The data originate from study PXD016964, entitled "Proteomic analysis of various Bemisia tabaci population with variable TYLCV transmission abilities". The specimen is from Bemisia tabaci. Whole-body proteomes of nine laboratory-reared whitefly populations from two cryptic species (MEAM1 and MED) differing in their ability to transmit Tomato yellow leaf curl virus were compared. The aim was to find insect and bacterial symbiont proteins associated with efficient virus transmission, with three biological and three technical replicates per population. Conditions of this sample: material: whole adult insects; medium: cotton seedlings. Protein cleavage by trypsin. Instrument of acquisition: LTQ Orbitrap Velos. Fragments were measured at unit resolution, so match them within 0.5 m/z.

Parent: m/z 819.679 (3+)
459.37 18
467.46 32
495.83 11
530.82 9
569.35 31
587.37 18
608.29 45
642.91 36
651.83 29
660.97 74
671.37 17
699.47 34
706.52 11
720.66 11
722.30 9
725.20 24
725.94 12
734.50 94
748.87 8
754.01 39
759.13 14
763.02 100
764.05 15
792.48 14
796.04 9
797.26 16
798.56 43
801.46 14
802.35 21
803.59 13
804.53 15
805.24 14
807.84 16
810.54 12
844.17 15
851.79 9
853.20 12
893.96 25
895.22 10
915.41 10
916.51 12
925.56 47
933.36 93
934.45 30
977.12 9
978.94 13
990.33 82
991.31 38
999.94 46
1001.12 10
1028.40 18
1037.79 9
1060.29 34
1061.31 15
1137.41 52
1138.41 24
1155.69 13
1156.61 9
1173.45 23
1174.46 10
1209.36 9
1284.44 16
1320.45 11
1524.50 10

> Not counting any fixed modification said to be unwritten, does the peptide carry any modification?
Reportable modification: yes; oxidation on M11 and methylthio (MMTS) blocking on C17.

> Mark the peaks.
608.29 -> y6, 933.36 -> y9, 990.33 -> y10, 495.83 -> y10 2+, 1137.41 -> y11, 569.35 -> y11 2+, 1284.44 -> y12, 642.91 -> y12 2+, 699.47 -> y13 2+, 893.96 -> y16 2+, 1060.29 -> b9, 530.82 -> b9 2+, 1173.45 -> b10, 587.37 -> b10 2+, 1320.45 -> b11, 660.97 -> b11 2+, 734.50 -> b12 2+, 1524.50 -> b13, 763.02 -> b13 2+, 925.56 -> b16 2+, 999.94 -> b17 2+, 651.83 -> b11-H2O 2+, 725.20 -> b12-H2O 2+, 802.35 -> b14-H2O 2+, 916.51 -> b16-H2O 2+, 1028.40 -> b18 2+ or y19-H2O 2+, 934.45 -> y9 iso1, 991.31 -> y10 iso1, 1061.31 -> b9 iso1, 1138.41 -> y11 iso1, 1174.46 -> b10 iso1

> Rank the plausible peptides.
1. DMHGETPYEIM[+15.9949]FGPDIC[+45.9877]GPGTK [almost certain, 99%]

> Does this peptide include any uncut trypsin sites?
No site was missed.

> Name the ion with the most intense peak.
m/z 763.02 is identified as b13 2+, representing the first 13 residues (DMHGETPYEIMFG), charge 2+.